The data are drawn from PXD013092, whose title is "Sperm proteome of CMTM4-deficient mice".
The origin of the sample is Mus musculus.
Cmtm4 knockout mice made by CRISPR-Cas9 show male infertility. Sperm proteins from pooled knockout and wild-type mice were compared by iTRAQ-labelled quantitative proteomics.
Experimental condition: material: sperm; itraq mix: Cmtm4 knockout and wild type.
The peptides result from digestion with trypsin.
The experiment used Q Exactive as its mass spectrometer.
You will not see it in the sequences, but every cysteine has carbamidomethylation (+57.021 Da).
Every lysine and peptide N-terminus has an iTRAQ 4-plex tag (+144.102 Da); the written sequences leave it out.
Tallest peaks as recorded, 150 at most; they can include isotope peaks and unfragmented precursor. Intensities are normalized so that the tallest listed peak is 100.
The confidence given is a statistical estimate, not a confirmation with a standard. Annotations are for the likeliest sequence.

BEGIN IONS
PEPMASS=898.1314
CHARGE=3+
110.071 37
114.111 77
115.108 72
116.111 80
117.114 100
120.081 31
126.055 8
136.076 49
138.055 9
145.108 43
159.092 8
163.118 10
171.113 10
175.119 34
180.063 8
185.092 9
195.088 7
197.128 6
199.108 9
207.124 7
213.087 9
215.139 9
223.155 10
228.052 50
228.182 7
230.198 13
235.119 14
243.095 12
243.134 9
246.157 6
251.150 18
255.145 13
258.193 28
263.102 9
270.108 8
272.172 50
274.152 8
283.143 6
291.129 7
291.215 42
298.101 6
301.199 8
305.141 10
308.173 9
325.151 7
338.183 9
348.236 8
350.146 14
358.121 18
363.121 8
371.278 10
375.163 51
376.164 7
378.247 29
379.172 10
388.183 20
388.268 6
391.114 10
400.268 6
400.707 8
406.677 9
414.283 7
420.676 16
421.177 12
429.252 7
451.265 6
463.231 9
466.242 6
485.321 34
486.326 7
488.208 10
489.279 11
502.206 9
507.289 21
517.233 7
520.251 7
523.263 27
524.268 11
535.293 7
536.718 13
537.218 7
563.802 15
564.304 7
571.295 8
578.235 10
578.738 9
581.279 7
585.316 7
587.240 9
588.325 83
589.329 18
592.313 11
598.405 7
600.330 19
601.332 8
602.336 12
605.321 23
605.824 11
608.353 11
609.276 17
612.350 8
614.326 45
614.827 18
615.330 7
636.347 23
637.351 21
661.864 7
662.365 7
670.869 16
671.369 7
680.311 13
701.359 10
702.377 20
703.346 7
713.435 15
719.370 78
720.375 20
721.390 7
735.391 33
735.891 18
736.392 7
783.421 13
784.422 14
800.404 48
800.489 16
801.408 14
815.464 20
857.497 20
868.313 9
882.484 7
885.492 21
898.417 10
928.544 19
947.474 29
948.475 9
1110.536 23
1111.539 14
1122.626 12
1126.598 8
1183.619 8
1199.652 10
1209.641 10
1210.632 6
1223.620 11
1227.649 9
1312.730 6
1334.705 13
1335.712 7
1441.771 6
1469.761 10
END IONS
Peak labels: 175.119 = y(1) | 338.183 = y(2) | 451.265 = y(3) | 588.325 = y(4) | 703.346 = y(5) | 800.404 = y(6) | 400.707 = y(6)^2 | 947.474 = y(7) | 1110.536 = y(8) | 1223.620 = y(9) | 274.152 = b(1) | 602.336 = b(4) | 885.492 = b(7) | 535.293 = b(9)^2 | 1126.598 = b(10) | 563.802 = b(10)^2 | 1227.649 = b(11) | 614.326 = b(11)^2 | 670.869 = b(12)^2 | 1469.761 = b(13) | 735.391 = b(13)^2 | 571.295 = y(4)-17 | 585.316 = b(4)-17 | 1209.641 = b(11)-18 | 605.321 = b(11)-18^2 | 661.864 = b(12)-18^2 | 783.421 = b(14)-17^2 | 246.157 = a(1) | 857.497 = a(7) | 1199.652 = a(11) | 1441.771 = a(13) | 350.146 = internal PDH | 463.231 = internal PDHL | 110.071 = imm H | 120.081 = imm F | 136.076 = imm Y | 145.108 = intact tag | 114.111 = reporter | 115.108 = reporter | 116.111 = reporter | 117.114 = reporter | 564.304 = b(10)^2+i | 589.329 = y(4)+i | 605.824 = b(11)-18^2+i | 614.827 = b(11)^2+i | 615.330 = b(11)^2+2i | 662.365 = b(12)-18^2+i | 671.369 = b(12)^2+i | 735.891 = b(13)^2+i | 736.392 = b(13)^2+2i | 801.408 = y(6)+i | 948.475 = y(7)+i | 1111.539 = y(8)+i
Peptide call: EATRPSVPSGTLELYFPDHLYR
Posterior probability: 99%
Elemental formula: C120[13C]3H186N31[15N]O36
Error: -2.0 ppm
Share of listed intensity explained: 48%
Bonds covered: 16 of 21
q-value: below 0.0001
Taxon: Mus musculus
Order taken from the database: A2-R4, P5-V7, P8-S9